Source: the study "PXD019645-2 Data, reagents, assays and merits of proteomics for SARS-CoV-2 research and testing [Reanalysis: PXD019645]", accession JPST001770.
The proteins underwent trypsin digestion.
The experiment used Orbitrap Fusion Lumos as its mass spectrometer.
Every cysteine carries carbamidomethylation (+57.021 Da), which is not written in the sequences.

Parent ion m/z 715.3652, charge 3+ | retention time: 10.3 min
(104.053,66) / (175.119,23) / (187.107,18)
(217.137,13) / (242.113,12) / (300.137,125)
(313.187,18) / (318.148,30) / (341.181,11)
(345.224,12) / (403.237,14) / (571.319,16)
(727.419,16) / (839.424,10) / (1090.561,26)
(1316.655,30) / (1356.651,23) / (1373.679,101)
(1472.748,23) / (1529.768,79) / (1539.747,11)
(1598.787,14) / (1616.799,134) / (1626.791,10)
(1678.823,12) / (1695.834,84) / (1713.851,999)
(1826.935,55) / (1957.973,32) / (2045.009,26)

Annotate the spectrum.
175.119: y1, 345.224: y3, 571.319: y5, 727.419: y6, 1090.561: y9, 1316.655: y11, 1373.679: y12, 1472.748: y13, 1529.768: y14, 1616.799: y15, 1713.851: y16, 1826.935: y17, 1957.973: y18, 2045.009: y19, 187.107: b2, 318.148: b3, 1356.651: y12-NH3, 1598.787: y15-H2O, 1695.834: y16-H2O, 300.137: b3-H2O, 242.113: PSG internal, 341.181: PSGV internal, 104.053: M immonium

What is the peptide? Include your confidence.
VSMLPSGVGPEYAERPEVAR [0.99]

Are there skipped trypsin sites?
No missed sites.